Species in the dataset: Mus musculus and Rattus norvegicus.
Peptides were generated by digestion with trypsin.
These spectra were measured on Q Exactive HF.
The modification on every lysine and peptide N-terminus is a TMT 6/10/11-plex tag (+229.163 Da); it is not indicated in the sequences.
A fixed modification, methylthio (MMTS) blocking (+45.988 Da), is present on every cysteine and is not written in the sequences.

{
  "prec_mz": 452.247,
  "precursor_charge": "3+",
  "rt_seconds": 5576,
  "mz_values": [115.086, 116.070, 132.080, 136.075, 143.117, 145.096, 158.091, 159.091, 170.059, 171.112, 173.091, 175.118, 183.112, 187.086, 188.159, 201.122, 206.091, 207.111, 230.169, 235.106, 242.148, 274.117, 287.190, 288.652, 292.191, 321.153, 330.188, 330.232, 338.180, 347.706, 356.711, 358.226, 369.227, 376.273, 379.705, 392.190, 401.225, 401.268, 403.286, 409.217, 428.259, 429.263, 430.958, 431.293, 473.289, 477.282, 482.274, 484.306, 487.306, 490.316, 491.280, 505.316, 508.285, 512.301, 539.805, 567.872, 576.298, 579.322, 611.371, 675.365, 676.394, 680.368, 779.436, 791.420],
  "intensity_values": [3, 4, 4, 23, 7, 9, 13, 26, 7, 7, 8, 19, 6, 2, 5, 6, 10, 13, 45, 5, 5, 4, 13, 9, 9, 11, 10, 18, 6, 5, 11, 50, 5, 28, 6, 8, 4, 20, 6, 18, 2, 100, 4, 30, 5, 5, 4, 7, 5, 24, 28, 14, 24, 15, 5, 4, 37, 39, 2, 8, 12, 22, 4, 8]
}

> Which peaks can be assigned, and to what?
136.075 is imm(Y), 143.117 is int AV-CO, 145.096 is int TA-CO, 158.091 is y1-NH3, 171.112 is int AV, 173.091 is int TA, 175.118 is y1, 183.112 is int VT-H2O, 201.122 is int VT, 207.111 is int AY-CO, 230.169 is cleaved tag, 235.106 is int AY, 242.148 is int AVA, 287.190 is b1, 321.153 is y2-NH3, 330.232 is a2, 338.180 is y2, 358.226 is b2, 392.190 is y3-NH3, 401.268 is a3, 409.217 is y3, 429.263 is b3, 508.285 is y4, 512.301 is b4-CH4SO, 576.298 is b4, 579.322 is y5, 611.371 is b5-CH4SO, 675.365 is b5, 680.368 is y6, 779.436 is y7

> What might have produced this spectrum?
GAAM[Oxidation]VTAVAYR 0.99